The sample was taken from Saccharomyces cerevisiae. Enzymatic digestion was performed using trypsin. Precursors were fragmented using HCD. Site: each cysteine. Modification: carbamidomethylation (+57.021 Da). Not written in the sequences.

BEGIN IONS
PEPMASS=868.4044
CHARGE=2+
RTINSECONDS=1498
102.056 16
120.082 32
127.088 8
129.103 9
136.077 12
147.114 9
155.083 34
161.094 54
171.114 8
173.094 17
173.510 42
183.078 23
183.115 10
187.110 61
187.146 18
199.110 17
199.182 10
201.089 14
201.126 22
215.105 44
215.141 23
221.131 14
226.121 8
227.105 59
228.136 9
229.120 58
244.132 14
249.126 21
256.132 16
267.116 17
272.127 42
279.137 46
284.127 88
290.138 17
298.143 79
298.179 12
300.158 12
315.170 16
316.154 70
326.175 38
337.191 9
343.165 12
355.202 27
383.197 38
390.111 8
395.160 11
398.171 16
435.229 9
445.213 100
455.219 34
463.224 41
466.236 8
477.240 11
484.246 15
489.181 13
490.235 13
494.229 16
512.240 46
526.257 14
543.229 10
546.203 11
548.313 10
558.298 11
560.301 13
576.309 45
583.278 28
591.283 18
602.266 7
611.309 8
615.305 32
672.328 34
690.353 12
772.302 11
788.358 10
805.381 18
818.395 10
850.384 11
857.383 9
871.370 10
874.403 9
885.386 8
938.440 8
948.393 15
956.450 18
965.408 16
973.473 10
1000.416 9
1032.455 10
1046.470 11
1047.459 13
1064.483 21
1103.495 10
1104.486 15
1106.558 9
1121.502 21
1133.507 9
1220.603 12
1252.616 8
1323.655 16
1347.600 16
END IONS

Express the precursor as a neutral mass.
(m/z − 1.00728) × 2 = 1734.794 Da.

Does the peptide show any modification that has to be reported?
No modifications to list.

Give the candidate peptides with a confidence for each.
DVTFLNDCVGPEVEAA
P(correct): 99%

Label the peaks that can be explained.
| m/z | ion |
|---|---|
| 445.21 | b4-H2O |
| 284.13 | internal-GPE |
| 298.14 | b3-H2O |
| 316.15 | b3 |
| 187.11 | a2 |
| 161.09 | y2 |
| 576.31 | b5 |
| 215.11 | b2 |
| 272.13 | y3-H2O |
| 463.22 | b4 |
| 383.20 | internal-VGPE |
| 326.18 | internal-PEV |
| 455.22 | internal-PEVE |
| 672.33 | y7 |
| 120.08 | imm F |
| 615.31 | y6 |
| 1064.48 | b9 |
| 1121.50 | b10 |
| 805.38 | b7 |
| 290.14 | y3 |
| 1347.60 | b12 |
| 102.06 | imm E |
| 965.41 | b8 |
| 948.39 | b8-NH3 |
| 1104.49 | b10-NH3 |
| 526.26 | internal-PEVEA |
| 1047.46 | b9-NH3 |
| 490.24 | internal-FLND |
| 489.18 | internal-NDCV |
| 690.35 | b6 |
| 300.16 | internal-VEA |
| 343.17 | internal-LND |
| 1046.47 | b9-H2O |
| 558.30 | b5-H2O |
| 1103.50 | b10-H2O |
| 548.31 | a5 |
| 788.36 | b7-NH3 |
| 435.23 | a4 |
| 390.11 | internal-NDC |